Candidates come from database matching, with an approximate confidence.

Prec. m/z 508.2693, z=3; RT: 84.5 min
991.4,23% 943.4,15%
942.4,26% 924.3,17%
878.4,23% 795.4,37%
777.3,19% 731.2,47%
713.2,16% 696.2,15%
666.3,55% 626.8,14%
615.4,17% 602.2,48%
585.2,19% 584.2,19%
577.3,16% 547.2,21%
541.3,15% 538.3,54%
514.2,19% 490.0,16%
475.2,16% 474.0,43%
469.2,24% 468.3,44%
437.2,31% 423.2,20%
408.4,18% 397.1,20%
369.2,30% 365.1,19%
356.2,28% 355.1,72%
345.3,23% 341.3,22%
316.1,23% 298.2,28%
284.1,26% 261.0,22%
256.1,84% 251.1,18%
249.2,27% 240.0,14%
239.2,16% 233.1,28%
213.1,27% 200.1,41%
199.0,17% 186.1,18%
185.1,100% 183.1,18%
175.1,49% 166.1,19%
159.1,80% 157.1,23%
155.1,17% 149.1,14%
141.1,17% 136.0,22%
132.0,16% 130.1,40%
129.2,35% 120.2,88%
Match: VLAAILFEQTM[Oxidation]DR, confident
Molecular formula: C67H111N17O21S | Monoisotopic mass: 1521.7861 Da | Cleavages seen: 10 of 12 | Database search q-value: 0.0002 | From protein: Fructose-bisphosphate aldolase class 1 (MSMEG_3507, A0QY23) | Position in protein: 69-81
Matched peaks: y(1) at 175.1 | y(3) at 437.2 | y(4) at 538.3 | y(5) at 666.3 | y(6) at 795.4 | y(7) at 942.4 | b(2) at 213.1 | b(3) at 284.1 | b(4) at 355.1 | b(5) at 468.3 | y(1)-H2O at 157.1 | y(6)-H2O at 777.3 | a(2) at 185.1 | a(3) at 256.1 | imm. F at 120.2 | y(7) isotope at 943.4

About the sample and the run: The biological source of the sample is Mycolicibacterium smegmatis. The sample was digested using trypsin. Spectra from Orbitrap Fusion. Fragments were measured at unit resolution, so match them within 0.5 m/z.